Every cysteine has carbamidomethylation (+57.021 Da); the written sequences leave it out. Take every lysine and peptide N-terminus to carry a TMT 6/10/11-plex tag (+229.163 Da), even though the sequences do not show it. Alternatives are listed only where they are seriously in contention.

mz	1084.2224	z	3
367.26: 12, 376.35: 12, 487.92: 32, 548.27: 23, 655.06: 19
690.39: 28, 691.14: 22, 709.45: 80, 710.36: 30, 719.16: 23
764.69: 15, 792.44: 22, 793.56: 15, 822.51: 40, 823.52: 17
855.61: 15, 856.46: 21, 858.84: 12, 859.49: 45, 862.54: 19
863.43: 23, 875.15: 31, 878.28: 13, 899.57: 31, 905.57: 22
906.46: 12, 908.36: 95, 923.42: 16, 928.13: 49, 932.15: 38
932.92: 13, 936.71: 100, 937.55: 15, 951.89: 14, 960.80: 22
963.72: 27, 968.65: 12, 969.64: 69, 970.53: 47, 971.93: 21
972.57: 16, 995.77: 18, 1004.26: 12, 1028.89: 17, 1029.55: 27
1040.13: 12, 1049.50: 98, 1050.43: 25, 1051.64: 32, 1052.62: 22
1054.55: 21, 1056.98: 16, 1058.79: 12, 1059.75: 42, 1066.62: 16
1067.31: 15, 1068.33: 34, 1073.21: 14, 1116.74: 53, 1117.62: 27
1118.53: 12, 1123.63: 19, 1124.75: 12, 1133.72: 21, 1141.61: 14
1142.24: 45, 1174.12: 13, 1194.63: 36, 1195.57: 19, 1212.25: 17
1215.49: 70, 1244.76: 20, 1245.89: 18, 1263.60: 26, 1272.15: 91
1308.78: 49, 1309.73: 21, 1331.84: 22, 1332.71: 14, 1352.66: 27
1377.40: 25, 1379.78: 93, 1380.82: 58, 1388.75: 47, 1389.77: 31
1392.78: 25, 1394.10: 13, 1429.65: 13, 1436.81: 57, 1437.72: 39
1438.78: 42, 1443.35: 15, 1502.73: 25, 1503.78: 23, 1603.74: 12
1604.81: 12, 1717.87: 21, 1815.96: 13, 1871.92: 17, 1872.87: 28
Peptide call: not identified
Precursor neutral mass: 3249.645 Da

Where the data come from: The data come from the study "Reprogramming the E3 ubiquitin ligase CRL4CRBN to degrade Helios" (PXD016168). Species: Homo sapiens. Recorded for this sample: run type: fraction series; strain: Jurkat; material: cells; health: T-cell acute lymphoblastic leukemia cell line; time: 4 hours; tmt channels: vehicle (DMSO) x3, ALV1 1 µM, ALV2 1 µM; fraction: 8. Protease for the digest: trypsin. Peptides were fragmented with CID and the spectra were recorded on Orbitrap Fusion Lumos. MS2 resolution: low (0.5 m/z tolerance).